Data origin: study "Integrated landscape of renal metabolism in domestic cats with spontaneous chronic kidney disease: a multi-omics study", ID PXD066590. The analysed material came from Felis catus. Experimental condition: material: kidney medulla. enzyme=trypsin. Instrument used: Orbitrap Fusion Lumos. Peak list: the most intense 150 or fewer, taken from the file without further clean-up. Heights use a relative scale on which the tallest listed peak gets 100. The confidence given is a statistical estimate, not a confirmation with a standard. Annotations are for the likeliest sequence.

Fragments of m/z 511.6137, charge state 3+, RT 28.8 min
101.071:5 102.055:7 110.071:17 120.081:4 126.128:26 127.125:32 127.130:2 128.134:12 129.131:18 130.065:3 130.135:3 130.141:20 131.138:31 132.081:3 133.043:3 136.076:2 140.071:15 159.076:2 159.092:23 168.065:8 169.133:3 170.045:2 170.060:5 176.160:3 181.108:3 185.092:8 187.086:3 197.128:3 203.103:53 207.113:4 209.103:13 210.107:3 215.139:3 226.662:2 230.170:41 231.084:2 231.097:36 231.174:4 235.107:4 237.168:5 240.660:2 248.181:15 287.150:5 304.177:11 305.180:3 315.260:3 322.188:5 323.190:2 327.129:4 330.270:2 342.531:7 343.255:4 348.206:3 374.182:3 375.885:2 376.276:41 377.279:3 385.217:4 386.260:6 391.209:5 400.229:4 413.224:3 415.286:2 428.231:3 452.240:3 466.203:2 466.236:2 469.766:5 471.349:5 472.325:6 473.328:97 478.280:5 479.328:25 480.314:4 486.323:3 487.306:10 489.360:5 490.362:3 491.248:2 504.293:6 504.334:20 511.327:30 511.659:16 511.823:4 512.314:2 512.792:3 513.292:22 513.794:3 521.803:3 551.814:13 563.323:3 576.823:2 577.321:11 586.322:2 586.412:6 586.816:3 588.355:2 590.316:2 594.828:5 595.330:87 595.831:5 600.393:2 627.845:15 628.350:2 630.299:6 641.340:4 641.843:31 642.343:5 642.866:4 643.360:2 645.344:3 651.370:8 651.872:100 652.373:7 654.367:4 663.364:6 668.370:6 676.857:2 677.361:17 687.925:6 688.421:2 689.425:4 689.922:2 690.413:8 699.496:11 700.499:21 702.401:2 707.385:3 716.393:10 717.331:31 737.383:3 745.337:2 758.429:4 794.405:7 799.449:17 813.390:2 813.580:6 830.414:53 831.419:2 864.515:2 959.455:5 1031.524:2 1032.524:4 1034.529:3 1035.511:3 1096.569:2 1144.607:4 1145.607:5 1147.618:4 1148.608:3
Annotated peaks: 376.276 (y(1)), 473.328 (y(2)), 237.168 (y(2)++), 521.803 (y(7)++), 491.248 (b(2)), 590.316 (b(3)), 737.383 (b(4)), 794.405 (b(5)), 466.236 (b(6)++), 102.055 (Imm-E), 110.071 (Imm-H), 120.081 (Imm-F), 133.043 (Imm-C(cam)), 230.170 (intact tag), 126.128 (tag reporter), 127.125 (tag reporter), 127.130 (tag reporter), 128.134 (tag reporter), 129.131 (tag reporter), 130.135 (tag reporter), 130.141 (tag reporter), 131.138 (tag reporter), 231.174 (intact tag M+1), 377.279 (y(1) M+1)
ID: [TMT6plex]-TC[Carbamidomethyl]VFGHEPK[TMT6plex]
Estimated confidence: 90%
Competing matches: none
PTMs: a TMT 6/10/11-plex tag on the N-terminus, carbamidomethylation on C2 and a TMT 6/10/11-plex tag on K9
Chemical formula: C63[13C]8H111N15[15N]2O18S
Calculated mass: 1531.8223 Da
Mass error: -2.0 ppm
Matched intensity: 26%
Backbone bonds with an ion: 7 of 8
Protein's organism: Felis catus